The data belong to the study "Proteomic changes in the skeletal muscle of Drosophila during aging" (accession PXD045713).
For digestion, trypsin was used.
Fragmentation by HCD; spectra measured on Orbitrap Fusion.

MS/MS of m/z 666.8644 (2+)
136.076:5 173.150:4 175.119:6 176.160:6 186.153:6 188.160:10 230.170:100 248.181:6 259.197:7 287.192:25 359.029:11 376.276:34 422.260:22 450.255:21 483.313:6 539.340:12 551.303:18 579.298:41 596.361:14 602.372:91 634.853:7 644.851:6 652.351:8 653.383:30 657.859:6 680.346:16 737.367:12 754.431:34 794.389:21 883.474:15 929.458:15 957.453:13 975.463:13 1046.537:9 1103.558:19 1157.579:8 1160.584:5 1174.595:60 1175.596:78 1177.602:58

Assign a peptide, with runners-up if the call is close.
[+229.1629]-GYETGGYK[+229.1629] (99%)

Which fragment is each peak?
y1 = 376.28 | y2 = 539.34 | y3 = 596.36 | y4 = 653.38 | y5 = 754.43 | y6 = 883.47 | y7 = 1046.54 | b1 = 287.19 | b2 = 450.26 | b3 = 579.30 | b4 = 680.35 | b5 = 737.37 | b6 = 794.39 | b7 = 957.45 | a1 = 259.20 | a2 = 422.26 | a3 = 551.30 | a4 = 652.35 | a7 = 929.46 | parent-18^2 = 657.86 | Y immonium = 136.08 | intact tag = 230.17

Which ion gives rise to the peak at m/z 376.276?
That peak, m/z 376.276, is y1: the last residue (K), charge 1+.

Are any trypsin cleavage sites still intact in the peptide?
There are none.

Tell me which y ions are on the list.
y1, y2, y3, y4, y5, y6 and y7.

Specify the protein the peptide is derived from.
MIP05539p (Dmel\CG31195, Q8IN49), residues 727 to 734.